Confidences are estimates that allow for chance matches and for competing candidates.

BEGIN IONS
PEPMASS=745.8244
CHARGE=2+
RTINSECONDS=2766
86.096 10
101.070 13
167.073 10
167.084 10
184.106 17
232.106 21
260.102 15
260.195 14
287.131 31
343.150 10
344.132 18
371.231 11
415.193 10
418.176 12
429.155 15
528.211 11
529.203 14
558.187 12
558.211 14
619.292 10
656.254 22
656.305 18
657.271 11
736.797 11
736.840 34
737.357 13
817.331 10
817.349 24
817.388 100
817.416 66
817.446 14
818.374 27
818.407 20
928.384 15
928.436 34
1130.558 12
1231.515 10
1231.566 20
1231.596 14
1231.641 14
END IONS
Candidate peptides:
- QMTGQQPTDDEIK (0.99)
Modified residues: none | Theoretical neutral mass: 1489.6719 Da | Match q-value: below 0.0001 | From protein: UPF0342 protein Lreu_1268 (Lreu_1268, A5VL01) | Order taken from the database: Q1-M2, P7-T8, D9-E11, I12-K13
Fragment assignments:
m/z 817.388: y7
m/z 928.436: y8-NH3
m/z 736.840: precursor-H2O 2+
m/z 287.131: internal TGQ
m/z 232.106: a2
m/z 1231.566: y11
m/z 656.305: b6-H2O
m/z 344.132: b3-NH3
m/z 260.102: b2
m/z 429.155: internal PTDD
m/z 260.195: y2
m/z 529.203: b5-NH3
m/z 101.070: a1
m/z 1130.558: y10
m/z 418.176: b4
m/z 657.271: b6-NH3
m/z 528.211: b5-H2O
m/z 371.231: y3-H2O
m/z 1231.515: b11
m/z 619.292: y5
m/z 343.150: b3-H2O
m/z 415.193: internal TGQQ
m/z 86.096: immonium L/I

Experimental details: Conditions of this sample: organism: Lactobacillus reuteri; strain: ATCC 23272; material: cell pellet; time: 60 h growth; medium: MRS broth, anaerobic. Proteolysis was carried out with trypsin. What were the spectra measured on? TripleTOF 5600.